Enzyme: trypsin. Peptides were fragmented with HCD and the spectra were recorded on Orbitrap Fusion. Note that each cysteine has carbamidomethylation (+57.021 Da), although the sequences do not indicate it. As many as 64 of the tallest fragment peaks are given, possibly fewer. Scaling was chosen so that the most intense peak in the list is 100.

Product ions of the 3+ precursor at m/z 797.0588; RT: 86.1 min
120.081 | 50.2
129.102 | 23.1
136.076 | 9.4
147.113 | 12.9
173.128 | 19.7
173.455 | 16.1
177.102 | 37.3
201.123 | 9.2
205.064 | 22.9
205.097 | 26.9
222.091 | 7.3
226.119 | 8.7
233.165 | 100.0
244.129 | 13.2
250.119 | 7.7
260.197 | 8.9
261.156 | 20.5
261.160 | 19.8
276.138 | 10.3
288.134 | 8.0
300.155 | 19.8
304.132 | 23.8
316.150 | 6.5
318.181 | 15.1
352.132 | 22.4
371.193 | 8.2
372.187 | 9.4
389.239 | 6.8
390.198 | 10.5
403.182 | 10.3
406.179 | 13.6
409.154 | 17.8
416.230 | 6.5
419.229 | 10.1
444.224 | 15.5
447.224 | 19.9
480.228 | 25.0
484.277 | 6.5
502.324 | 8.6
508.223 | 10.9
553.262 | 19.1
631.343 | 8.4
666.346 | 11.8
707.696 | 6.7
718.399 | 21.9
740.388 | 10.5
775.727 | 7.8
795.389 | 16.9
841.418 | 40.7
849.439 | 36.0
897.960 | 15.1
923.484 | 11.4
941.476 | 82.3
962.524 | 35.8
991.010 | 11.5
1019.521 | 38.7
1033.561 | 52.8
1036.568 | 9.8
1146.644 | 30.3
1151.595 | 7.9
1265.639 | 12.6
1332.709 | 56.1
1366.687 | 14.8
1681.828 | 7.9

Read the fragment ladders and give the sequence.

The precursor ion (m/z 797.0588, charge 3+) has a neutral mass of 2388.155 Da.

y ladder, read from the C-terminal end, beginning with water plus a proton (19.018):
y1 147.113: +128.095 = K
y2 261.156: +114.043 = N
y3 390.198: +129.042 = E
y4 553.262: +163.064 = Y
y5 666.346: +113.084 = L/I
y6 795.389: +129.043 = E
y7 923.484: +128.095 = K
y8 1036.568: +113.084 = L/I
y9 1151.595: +115.027 = D
y10 1265.639: +114.044 = N
y11 1366.687: +101.048 = T
y 1681.828: +315.141 = a gap that may be E + W (this step gives no order)
Remainder from the last y ion to MH+: 707.33 = a gap that this step does not resolve

b ions, from the N-terminus, starting at a proton (1.007):
b2 205.097: +204.090 = a gap that may be F + G (this step gives no order)
b3 352.132: +147.035 = M(+15.99)
b4 409.154: +57.022 = G
b5 508.223: +99.069 = V

The complement of y 1681.828 lies 200.12 from b 508.223: a gap that may be L/I + S, or T + V (this step gives no order)

Putting the steps together: [204.090]M(ox)GV[200.12][315.141]TNDLKELYENK. This is not a full sequence. L is written for L/I.

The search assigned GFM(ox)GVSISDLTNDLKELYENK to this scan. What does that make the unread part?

- GF: calculated 204.090, observed 204.090
- SI: calculated 200.116, observed 200.12
- SDL: calculated 315.143, observed 315.141
Peptide mass: 2388.152 Da (calculated).

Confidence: confident
Peak assignments:
| m/z | ion |
|---|---|
| 120.081 | imm. F |
| 129.102 | y1-H2O |
| 136.076 | imm. Y |
| 147.113 | y1 |
| 173.128 | internal SI-CO |
| 177.102 | a2 |
| 201.123 | internal SI |
| 205.064 | internal M(ox)G |
| 205.097 | b2 |
| 244.129 | y2-NH3 |
| 261.156 | y2 |
| 288.134 | b3-CH4SO |
| 304.132 | internal M(ox)GV |
| 316.150 | internal ISD |
| 352.132 | b3 |
| 372.187 | y3-H2O |
| 390.198 | y3 |
| 403.182 | internal SISD |
| 409.154 | b4 |
| 444.224 | b5-CH4SO |
| 480.228 | a5 |
| 508.223 | b5 |
| 553.262 | y4 |
| 666.346 | y5 |
| 740.388 | y12 2+ |
| 775.727 | precursor-CH4SO 3+ |
| 795.389 | y6 |
| 841.418 | y14 2+ |
| 897.960 | y15 2+ |
| 923.484 | y7 |
| 941.476 | y16 2+ |
| 991.010 | y17 2+ |
| 1019.521 | y18 2+ |
| 1036.568 | y8 |
| 1151.595 | y9 |
| 1265.639 | y10 |
| 1366.687 | y11 |
| 1681.828 | y14 |
Likely interfering peptide: FIGELALMSELELK/2 at m/z 796.93, with y2 260.197, b2 261.160, b3 318.181, y3 389.239, b4 447.224, y4 502.324, b6 631.343, y6 718.399, y7 849.439, y8 962.524, y9 1033.561, y10 1146.644, y12 1332.709